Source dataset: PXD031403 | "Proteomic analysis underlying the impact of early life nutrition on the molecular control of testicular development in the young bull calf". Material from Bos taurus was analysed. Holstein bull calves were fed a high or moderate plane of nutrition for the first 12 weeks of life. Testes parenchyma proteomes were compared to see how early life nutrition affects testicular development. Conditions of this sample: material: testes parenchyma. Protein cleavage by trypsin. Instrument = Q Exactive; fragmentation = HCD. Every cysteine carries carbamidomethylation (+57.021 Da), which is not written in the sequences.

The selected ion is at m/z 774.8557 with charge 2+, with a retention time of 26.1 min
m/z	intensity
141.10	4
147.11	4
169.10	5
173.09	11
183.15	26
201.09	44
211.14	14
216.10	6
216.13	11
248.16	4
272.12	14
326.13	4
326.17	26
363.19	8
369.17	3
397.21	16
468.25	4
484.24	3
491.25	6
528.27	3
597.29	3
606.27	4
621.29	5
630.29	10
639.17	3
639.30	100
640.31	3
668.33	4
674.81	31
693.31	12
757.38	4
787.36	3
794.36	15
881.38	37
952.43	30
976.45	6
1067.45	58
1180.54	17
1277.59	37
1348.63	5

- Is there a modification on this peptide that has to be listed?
  Yes, report deamidation on N6.

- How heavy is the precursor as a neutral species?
  From (m/z − 1.00728) × 2 we get 1547.697 Da.

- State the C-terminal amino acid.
  Lysine, K.

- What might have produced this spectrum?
  AEAPLN(+0.98)ASTSDQSEK
Estimated probability: 0.99
Alternative assignments: none

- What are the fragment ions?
  - y1, 147.11
- y3, 363.19
- y4, 491.25
- y5, 606.27
- y6, 693.31
- y7, 794.36
- y8, 881.38
- y9, 952.43
- y10, 1067.45
- y11, 1180.54
- y12, 1277.59
- y12^2, 639.30
- y13, 1348.63
- y13^2, 674.81
- b2, 201.09
- b3, 272.12
- b4, 369.17
- b6, 597.29
- b7, 668.33
- y12-18^2, 630.29
- a2, 173.09
- int AP-28, 141.10
- int AP, 169.10
- int PL-28, 183.15
- int PL, 211.14
- int PLN(+0.98), 326.17
- int APLN(+0.98), 397.21
- int PLN(+0.98)AS, 484.24